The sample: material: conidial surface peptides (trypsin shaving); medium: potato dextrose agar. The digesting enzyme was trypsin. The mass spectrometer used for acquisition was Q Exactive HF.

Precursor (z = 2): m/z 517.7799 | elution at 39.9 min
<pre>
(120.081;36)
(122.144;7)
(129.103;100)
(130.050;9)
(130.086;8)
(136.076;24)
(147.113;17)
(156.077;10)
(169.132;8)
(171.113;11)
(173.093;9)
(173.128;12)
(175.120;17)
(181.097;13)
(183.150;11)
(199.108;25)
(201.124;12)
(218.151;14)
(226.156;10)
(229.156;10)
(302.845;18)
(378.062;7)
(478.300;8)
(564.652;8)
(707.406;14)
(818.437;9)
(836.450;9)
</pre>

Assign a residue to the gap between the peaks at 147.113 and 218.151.
The peaks are 71.038 apart, matching alanine (A) with residue mass 71.037.

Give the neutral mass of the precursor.
Applying (m/z − 1.00728) × 2 yields 1033.545 Da.

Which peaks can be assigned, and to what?
ion	m/z
y1 +K	147.113
y2 +A	218.151
y4 +FL	478.300
y7 +SAA	707.406
y8 +E	836.450
b2 +TP	199.108
y1-H2O	129.103
y1-NH3	130.086
y2-NH3	201.124
y8-H2O	818.437
b2-H2O	181.097
a2	171.113
immonium F	120.081

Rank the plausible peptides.
TPESAAFLAK (99%)

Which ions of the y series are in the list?
y1, y2, y4, y7 and y8.

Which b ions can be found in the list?
b2.

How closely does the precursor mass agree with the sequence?
Calculation gives m/z 517.7795, hence an error of +0.8 ppm.

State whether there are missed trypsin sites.
There are none.